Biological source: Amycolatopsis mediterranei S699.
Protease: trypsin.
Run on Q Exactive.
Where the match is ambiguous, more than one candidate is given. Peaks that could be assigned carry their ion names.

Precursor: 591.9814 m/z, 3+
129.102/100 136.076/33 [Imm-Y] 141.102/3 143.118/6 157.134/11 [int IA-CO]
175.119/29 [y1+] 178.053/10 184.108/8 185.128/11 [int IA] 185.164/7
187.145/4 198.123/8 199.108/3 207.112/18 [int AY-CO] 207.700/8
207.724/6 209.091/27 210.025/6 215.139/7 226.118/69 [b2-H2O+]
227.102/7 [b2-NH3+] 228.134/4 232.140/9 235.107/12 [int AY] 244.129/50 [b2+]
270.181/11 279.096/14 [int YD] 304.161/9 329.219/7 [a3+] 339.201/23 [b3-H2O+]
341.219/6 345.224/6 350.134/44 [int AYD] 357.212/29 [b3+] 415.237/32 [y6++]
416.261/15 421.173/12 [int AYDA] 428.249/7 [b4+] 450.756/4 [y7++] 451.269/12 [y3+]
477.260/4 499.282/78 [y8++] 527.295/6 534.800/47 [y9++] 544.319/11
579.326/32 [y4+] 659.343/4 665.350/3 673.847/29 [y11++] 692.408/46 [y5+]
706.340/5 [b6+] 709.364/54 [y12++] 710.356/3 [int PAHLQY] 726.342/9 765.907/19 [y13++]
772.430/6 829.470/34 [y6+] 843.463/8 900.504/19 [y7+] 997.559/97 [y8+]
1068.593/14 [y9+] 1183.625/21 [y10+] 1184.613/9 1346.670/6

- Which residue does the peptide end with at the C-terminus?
  That is arginine (R).

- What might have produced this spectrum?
  DKIAYDAPAHLQYLR
Probability correct: 99%

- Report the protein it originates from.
  Prealbumin-like fold domain-containing protein (RAM_41670, A0A9R0P5Q8), residues 149 to 163.

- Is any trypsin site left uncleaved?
  Yes, 1: after K2.

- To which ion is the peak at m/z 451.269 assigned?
  What appears at m/z 451.269 is y3+, namely the last 3 residues (YLR), charge 1+.